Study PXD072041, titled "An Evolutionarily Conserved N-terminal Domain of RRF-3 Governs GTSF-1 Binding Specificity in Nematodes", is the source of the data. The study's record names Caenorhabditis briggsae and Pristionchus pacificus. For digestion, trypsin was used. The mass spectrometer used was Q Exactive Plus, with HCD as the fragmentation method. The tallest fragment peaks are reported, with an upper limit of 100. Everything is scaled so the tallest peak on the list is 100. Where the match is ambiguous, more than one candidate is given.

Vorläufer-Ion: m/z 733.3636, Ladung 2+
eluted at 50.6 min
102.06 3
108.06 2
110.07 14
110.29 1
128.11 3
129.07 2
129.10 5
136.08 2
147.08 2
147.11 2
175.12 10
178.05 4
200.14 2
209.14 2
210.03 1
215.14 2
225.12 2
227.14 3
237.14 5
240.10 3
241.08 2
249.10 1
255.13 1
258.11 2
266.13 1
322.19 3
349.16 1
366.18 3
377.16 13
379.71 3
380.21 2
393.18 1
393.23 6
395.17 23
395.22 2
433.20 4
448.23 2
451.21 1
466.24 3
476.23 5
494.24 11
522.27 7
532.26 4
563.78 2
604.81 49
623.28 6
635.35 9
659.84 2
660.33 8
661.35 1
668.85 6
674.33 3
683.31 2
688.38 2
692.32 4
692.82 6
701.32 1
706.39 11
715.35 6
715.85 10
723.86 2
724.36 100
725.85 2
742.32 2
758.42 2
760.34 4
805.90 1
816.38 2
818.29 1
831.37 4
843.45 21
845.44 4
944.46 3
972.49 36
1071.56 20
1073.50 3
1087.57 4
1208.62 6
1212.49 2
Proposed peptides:
- EQHVEHAIEAFR	99%
Mods: none
Molecular formula: C64H96N20O20
Calculated mass: 1464.7110 Da
Cleavages seen: 11 of 11
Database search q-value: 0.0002
Observed mass: 1464.713 Da
Order not shown by the fragments: none
Explained peaks:
  102.06 a_1
  110.07 imm H
  175.12 y_1
  209.14 int HV-CO
  237.14 int HV
  240.10 b_2-H2O
  241.08 b_2-NH3
  258.11 b_2
  266.13 int QH
  322.19 y_2
  366.18 int HVE
  377.16 b_3-H2O
  393.23 y_3
  395.17 b_3
  466.24 a_4
  476.23 b_4-H2O
  494.24 b_4
  522.27 y_4
  604.81 y_10++
  623.28 b_5
  635.35 y_5
  659.84 y_11-H2O++
  660.33 y_11-NH3++
  668.85 y_11++
  688.38 y_6-H2O
  706.39 y_6
  724.36 parent-H2O++
  742.32 b_6-H2O
  760.34 b_6
  831.37 b_7
  843.45 y_7
  944.46 b_8
  972.49 y_8
  1071.56 y_9
  1073.50 b_9
  1208.62 y_10